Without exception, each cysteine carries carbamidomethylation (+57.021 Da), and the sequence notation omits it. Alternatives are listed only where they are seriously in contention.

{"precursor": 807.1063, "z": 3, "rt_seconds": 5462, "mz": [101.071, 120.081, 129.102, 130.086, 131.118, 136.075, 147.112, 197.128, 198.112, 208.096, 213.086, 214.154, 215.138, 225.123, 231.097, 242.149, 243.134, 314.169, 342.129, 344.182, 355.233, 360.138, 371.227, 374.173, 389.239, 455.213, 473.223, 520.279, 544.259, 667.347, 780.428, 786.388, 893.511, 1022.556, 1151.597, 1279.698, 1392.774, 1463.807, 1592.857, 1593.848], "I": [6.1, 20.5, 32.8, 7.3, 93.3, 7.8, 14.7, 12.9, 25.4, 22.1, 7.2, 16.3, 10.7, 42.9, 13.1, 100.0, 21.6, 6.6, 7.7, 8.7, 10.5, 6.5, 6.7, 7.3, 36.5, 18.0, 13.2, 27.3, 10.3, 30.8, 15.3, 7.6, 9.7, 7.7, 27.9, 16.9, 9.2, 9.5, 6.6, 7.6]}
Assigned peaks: 101.071: imm. Q; 120.081: imm. F; 129.102: y(1)-H2O; 130.086: y(1)-NH3; 147.112: y(1); 213.086: internal ET-H2O; 214.154: a(2); 215.138: internal LE-CO; 225.123: b(2)-NH3; 231.097: internal ET; 242.149: b(2); 243.134: internal LE; 314.169: internal IEA; 342.129: internal ETE-H2O; 344.182: internal LET; 355.233: b(3); 360.138: internal ETE; 371.227: y(2)-H2O; 374.173: internal MK[Glutaryl]; 389.239: y(2); 473.223: internal LETE; 520.279: y(3); 667.347: y(4); 780.428: y(5); 893.511: y(6); 1022.556: y(7); 1151.597: y(8); 1279.698: y(9); 1392.774: y(10); 1463.807: y(11); 1592.857: y(12); 1593.848: y(12) iso1
Peptide call: LQLETEIEALKEELLFMK[Glutaryl]K (fairly high, 90%)
Mods: glutarylation on K18; Monoisotopic mass: 2418.2968 Da; Share of listed intensity explained: 74%; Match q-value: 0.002; Observed mass: 2418.297 Da; Residues the ladder does not order: L1-Q2, E4-I7

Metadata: Biological source: Mus musculus. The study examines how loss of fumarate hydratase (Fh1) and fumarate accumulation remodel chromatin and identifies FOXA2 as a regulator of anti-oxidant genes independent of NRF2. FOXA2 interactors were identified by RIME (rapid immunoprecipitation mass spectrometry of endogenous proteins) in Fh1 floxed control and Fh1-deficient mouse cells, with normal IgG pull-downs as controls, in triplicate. The sample: strain: Fh1-/- clone 1 cell line; material: cells; genotype: Fh1 knockout; time: 48 hours culture; extract: RIME immunoprecipitation, on-bead tryptic digest. The peptides result from digestion with trypsin. Data were collected with HCD fragmentation on Q Exactive HF.